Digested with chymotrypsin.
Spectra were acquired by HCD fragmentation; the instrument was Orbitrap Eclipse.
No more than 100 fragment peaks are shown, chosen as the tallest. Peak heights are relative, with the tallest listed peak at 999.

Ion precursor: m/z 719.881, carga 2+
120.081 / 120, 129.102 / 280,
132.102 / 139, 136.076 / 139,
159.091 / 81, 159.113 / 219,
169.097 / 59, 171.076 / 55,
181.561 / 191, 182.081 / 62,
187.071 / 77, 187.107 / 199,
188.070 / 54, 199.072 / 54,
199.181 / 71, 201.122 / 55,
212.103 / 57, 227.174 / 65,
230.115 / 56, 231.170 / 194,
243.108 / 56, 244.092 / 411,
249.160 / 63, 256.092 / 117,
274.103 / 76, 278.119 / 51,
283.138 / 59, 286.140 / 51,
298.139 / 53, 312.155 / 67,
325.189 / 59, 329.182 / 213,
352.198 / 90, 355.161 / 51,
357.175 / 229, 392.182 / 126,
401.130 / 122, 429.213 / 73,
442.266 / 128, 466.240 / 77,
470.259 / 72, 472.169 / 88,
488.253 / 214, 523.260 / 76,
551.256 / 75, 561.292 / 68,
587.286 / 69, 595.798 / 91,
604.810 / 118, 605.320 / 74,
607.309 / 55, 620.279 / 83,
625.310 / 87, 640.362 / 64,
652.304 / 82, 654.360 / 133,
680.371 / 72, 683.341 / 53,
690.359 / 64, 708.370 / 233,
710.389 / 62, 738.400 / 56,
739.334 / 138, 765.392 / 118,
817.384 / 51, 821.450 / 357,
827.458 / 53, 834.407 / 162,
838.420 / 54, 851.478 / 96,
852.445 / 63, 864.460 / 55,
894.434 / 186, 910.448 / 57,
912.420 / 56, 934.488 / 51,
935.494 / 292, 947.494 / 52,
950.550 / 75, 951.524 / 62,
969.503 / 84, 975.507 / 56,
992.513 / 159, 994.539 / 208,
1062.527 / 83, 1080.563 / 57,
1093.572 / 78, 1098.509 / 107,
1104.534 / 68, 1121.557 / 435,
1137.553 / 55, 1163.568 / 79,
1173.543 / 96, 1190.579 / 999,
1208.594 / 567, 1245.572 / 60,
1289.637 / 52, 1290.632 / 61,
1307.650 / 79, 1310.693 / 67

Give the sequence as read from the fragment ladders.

Since the precursor at m/z 719.881 has charge 2+, its neutral mass is 1437.747 Da.

For the y series, read from the C-terminus and start from water plus a proton (19.018):
y1 132.102: +113.084 = L/I
y2 231.170: +99.068 = V
y(n) 969.503: +738.333 = an unassigned stretch
y(n) 1310.693: +341.190 = an unassigned stretch
Mass difference, last y ion to MH+: 128.06 = a mass that would fit Q, or A + G

b series, N-terminal end first, starting from the mass of a proton (1.007):
b(n) 244.092: +243.085 = a mass that would fit D + Q, or E + N, or G + W
b(n) 357.175: +113.083 = L/I
b(n) 470.259: +113.084 = L/I
b(n) 708.370: +238.111 = a mass that would fit H + T
b(n) 821.450: +113.080 = L/I
b(n) 935.494: +114.044 = N
b(n) 992.513: +57.019 = G
b(n) 1121.557: +129.044 = E
b(n) 1208.594: +87.037 = S
b(n) 1307.650: +99.056 = V
Whole peptide (MH+, less water) minus the last b ion: 113.09 = L/I

From b 244.092, y 1310.693 and the neutral mass: 115.02 = D

That gives <128.06>DLL<238.111>LNGESVL; these steps do not settle the rest. Any L could be I.

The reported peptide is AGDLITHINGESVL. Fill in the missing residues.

The gap of 128.06 is AG, calculated 128.059.
The gap of 238.111 is TH, calculated 238.107.
Peptide mass: 1437.746 Da (calculated).

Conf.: confident, 99%
Assigned peaks: 132.102 y1; 159.113 int(SV-CO); 169.097 int(SV-H2O); 187.071 int(GE); 187.107 int(SV); 199.181 int(LI-CO); 227.174 int(LI); 231.170 y2; 244.092 b3; 256.092 int(GES-H2O); 274.103 int(GES); 286.140 int(GDL); 329.182 a4; 352.198 int(ITH); 357.175 b4; 442.266 a5; 466.240 int(THIN); 470.259 b5; 488.253 b10-NH3(2+); 595.798 b12-H2O(2+); 680.371 a7; 690.359 b7-H2O; 708.370 b7; 821.450 b8; 935.494 b9; 969.503 y9; 992.513 b10; 1104.534 b11-NH3; 1121.557 b11; 1190.579 b12-H2O; 1208.594 b12; 1289.637 b13-H2O; 1290.632 b13-NH3; 1307.650 b13; 1310.693 y12